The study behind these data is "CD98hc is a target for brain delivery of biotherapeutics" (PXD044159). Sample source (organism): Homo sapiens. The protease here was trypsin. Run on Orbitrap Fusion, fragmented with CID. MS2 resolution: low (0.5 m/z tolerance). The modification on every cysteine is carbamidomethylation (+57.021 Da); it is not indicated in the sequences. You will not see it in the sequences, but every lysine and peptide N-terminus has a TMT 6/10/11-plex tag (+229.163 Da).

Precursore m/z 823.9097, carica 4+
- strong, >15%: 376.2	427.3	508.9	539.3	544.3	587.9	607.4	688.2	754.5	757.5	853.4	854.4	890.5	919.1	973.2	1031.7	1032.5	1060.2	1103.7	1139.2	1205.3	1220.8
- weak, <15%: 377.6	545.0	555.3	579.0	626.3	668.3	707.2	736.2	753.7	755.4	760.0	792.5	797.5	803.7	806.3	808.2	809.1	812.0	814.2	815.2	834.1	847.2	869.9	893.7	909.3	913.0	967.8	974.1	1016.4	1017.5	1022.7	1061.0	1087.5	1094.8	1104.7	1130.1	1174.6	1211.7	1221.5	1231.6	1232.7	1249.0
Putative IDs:
* LDPAQVYASGPNAWDTAVHDASEEYK | 0.99
Theoretical neutral mass: 3291.6090 Da; Mass error: +0.2 ppm; Matched intensity: 69%; Bonds covered: 14 of 25; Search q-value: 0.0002; From protein: Transmembrane protein 222 (TMEM222, Q9H0R3); Residues: 108-133; Measured neutral mass: 3291.610 Da; Order not shown by the fragments: L1-P3, P11-A13, W14-A21
Fragment matches:
1031.7,y_16++
1060.2,y_17++
1103.7,y_18++
508.9,b_7++
544.3,b_8++
1139.2,y_19++
853.4,b_6
1220.8,y_20++
754.5,b_5
427.3,b_6++
539.3,y_2
688.2,y_16+++
376.2,y_1
757.5,b_13++
1205.3,b_21++
890.5,y_13++
854.4,b_6 13C
1130.1,y_19-H2O++
1211.7,y_20-H2O++
797.5,y_4
814.2,y_20+++
760.0,y_19+++
1016.4,b_7
707.2,y_17+++
736.2,y_18+++ or b_5-H2O
626.3,b_4
847.2,y_21+++
1174.6,b_9
1087.5,b_8
1017.5,b_7 13C
555.3,b_3
668.3,y_3
755.4,b_5 13C
1231.6,b_10